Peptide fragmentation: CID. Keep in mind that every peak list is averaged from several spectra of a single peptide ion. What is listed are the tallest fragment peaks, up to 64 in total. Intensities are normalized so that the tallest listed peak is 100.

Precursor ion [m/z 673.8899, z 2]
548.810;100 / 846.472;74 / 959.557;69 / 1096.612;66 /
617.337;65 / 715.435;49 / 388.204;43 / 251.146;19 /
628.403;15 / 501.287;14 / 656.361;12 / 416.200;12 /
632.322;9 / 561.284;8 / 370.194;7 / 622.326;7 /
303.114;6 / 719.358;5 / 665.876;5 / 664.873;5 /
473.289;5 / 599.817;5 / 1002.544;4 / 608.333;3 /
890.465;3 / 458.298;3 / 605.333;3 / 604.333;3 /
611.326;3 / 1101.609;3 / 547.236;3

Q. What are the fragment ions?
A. 251.146 b2, 370.194 b3-H2O, 388.204 b3, 458.298 y4, 473.289 a4, 501.287 b4, 548.810 y10^2, 604.333 a5, 608.333 y11-H2O^2, 617.337 y11^2, 628.403 y6, 632.322 b5, 664.873 parent-H2O^2, 715.435 y7, 719.358 b6, 846.472 y8, 959.557 y9, 1002.544 b9, 1096.612 y10, 1101.609 b10

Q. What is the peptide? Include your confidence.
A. IHHLMSGLLVAR
Confidence in the match: 0.99

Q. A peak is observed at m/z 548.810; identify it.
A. Assignment for m/z 548.810: y10^2, i.e. the last 10 residues (HLMSGLLVAR), charge 2+.

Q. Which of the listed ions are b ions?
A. b2, b3, b4, b5, b6, b9 and b10.

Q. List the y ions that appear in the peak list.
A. y4, y6, y7, y8, y9, y10 and y11.